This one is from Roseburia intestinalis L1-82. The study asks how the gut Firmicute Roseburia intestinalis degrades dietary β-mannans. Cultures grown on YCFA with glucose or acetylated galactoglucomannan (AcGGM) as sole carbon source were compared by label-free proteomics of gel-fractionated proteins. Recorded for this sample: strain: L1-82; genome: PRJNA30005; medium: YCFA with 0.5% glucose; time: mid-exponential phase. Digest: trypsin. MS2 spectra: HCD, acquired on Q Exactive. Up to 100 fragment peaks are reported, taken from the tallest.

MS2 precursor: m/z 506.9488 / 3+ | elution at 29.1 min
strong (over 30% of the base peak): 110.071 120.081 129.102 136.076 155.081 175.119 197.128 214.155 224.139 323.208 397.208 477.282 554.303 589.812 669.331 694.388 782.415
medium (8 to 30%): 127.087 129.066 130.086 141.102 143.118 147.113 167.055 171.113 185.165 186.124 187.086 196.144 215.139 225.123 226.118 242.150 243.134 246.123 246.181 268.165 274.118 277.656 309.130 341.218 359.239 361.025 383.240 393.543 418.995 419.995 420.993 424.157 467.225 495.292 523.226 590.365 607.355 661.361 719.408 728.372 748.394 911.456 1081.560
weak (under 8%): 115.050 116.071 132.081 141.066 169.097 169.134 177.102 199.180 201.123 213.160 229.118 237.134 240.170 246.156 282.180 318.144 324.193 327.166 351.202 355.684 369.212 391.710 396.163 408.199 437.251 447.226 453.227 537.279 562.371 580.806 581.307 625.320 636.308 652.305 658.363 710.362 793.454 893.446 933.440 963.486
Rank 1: QLVPGLELDGNHVK
Confidence: very strong
Lower-ranked matches: n/a
Molecular formula: C67H111N19O21
Precursor mass error: +2.9 ppm
Intensity explained: 48%
Observed mass: 1517.825 Da
Peaks accounted for: 147.113 -> y1, 246.181 -> y2, 383.240 -> y3, 554.303 -> y5, 277.656 -> y5 2+, 669.331 -> y6, 782.415 -> y7, 391.710 -> y7 2+, 911.456 -> y8, 1081.560 -> y10, 589.812 -> y11 2+, 393.543 -> y11 3+, 242.150 -> b2, 341.218 -> b3, 495.292 -> b5, 129.102 -> y1-H2O, 130.086 -> y1-NH3, 537.279 -> y5-NH3, 652.305 -> y6-NH3, 893.446 -> y8-H2O, 447.226 -> y8-H2O 2+, 580.806 -> y11-H2O 2+, 224.139 -> b2-H2O, 225.123 -> b2-NH3, 323.208 -> b3-H2O, 324.193 -> b3-NH3, 477.282 -> b5-H2O, 590.365 -> b6-H2O, 719.408 -> b7-H2O, 214.155 -> a2, 268.165 -> internal PGL, 309.130 -> internal GNH, 397.208 -> internal PGLE, 408.199 -> internal GNHV, 424.157 -> internal DGNH, 625.320 -> internal PGLELD, 110.071 -> H immonium, 581.307 -> y11-H2O 2+ isotope